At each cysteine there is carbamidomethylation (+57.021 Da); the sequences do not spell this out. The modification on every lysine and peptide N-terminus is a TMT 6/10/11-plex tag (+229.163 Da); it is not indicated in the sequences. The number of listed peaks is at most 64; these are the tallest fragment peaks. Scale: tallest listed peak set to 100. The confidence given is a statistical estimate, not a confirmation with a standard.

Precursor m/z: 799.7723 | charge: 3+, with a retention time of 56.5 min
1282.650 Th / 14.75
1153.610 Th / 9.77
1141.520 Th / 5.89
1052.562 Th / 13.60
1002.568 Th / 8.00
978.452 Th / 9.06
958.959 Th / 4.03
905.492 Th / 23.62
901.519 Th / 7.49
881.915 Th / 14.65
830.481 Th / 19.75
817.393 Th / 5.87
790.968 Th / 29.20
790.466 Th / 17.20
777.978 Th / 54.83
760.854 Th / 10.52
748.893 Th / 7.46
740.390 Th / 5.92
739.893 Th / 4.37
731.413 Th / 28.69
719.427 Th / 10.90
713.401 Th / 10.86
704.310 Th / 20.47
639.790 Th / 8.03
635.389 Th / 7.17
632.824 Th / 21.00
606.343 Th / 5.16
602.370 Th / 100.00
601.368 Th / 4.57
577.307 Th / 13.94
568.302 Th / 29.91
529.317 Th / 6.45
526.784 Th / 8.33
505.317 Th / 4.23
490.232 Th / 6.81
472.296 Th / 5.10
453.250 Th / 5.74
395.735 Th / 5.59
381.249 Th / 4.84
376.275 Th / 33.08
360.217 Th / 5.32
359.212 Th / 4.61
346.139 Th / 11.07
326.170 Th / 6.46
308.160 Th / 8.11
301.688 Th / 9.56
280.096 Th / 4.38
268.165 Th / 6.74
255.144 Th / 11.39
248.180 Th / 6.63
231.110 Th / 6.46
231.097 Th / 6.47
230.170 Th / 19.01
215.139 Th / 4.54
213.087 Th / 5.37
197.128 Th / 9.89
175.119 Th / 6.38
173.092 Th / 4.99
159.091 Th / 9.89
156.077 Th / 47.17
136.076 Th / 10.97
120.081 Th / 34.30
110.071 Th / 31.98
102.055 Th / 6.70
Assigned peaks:
y1 +K	376.28
y2 +E	505.32
y3 +P	602.37
y3^2	301.69
y4 +E	731.41
y5 +V	830.48
y6 +A	901.52
y7 +T	1002.57
b3 +FQT	606.34
b4 +L	719.43
b5 +A	790.47
b6 +D	905.49
b7 +F	1052.56
b8 +T	1153.61
b9 +E	1282.65
y4-H2O	713.40
internal VEP-H2O	308.16
internal VEP	326.17
imm(E)	102.06
imm(F)	120.08
intact tag	230.17
Sequence: FQTLADFTEITAVEPEK, probability 0.99
Monoisotopic mass: 2396.2881 Da; Precursor error: +2.9 ppm; Share of listed intensity explained: 44%; Bonds covered: 14 of 16; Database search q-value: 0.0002; Protein match: Large ribosomal subunit protein uL2 (rplB, A0A6P1ZCN1); Precursor neutral mass: 2396.295 Da; Residues whose order the peaks leave open: F1-T3

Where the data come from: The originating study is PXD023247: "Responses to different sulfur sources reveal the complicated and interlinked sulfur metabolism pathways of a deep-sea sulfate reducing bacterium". Sample: Oceanidesulfovibrio marinus. Sample details: run type: fraction series; strain: CS1; material: cells. Proteolytic enzyme: trypsin. Setup: Q Exactive Plus, HCD.